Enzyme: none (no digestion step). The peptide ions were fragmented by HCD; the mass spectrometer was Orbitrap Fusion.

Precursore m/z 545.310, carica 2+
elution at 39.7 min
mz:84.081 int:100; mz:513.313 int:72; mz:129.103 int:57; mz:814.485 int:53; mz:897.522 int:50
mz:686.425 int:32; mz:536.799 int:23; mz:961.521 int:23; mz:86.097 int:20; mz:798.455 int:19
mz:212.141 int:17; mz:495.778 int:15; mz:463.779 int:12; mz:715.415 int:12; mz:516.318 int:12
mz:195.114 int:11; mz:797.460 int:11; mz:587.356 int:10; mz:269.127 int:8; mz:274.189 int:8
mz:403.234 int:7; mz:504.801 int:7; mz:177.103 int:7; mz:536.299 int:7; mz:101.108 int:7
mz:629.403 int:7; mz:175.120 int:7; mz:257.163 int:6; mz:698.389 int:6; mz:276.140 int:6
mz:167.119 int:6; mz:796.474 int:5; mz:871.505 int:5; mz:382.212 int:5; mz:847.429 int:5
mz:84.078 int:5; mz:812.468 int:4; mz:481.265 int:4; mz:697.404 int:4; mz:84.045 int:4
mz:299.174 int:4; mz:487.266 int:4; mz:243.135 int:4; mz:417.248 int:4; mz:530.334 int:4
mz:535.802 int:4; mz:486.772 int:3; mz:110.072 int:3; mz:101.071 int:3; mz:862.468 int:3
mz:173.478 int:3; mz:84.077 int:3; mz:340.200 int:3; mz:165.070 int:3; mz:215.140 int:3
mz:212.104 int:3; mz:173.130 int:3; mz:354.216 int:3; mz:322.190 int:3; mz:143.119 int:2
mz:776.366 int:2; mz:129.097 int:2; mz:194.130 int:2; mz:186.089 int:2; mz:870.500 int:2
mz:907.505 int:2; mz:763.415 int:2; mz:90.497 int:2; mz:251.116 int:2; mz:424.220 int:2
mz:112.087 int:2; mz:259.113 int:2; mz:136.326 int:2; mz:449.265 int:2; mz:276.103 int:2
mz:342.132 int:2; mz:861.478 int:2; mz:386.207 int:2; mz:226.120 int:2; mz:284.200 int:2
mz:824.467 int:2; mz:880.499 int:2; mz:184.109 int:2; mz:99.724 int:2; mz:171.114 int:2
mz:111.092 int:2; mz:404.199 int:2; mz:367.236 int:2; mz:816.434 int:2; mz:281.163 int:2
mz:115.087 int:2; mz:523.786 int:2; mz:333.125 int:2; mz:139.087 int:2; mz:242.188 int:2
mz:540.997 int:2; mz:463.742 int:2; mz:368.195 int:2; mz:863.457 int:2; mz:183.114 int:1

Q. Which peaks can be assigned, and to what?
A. 84.081 imm K-NH3, 513.313 p-CH4SO^2, 814.485 y7, 897.522 y8-CH4SO, 686.425 y6, 536.799 p-NH3^2, 961.521 y8, 86.097 imm L/I, 212.141 b2-CH4SO, 516.318 y4, 797.460 y7-NH3, 274.189 y2, 403.234 y3, 101.108 a1, 629.403 y5, 257.163 y2-NH3, 276.140 b2, 796.474 y7-H2O, 481.265 y8^2, 84.045 imm E-H2O, 299.174 int(QGL), 486.772 b8^2, 101.071 imm Q, 340.200 b3-CH4SO, 112.087 imm R-NH3, 259.113 b2-NH3, 449.265 y8-CH4SO^2, 386.207 y3-NH3, 284.200 int(GLL), 404.199 b3, 816.434 b7, 333.125 int(M[Oxidation]QG)

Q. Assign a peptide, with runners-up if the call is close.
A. KM[Oxidation]QGLLERV
Match confidence: very high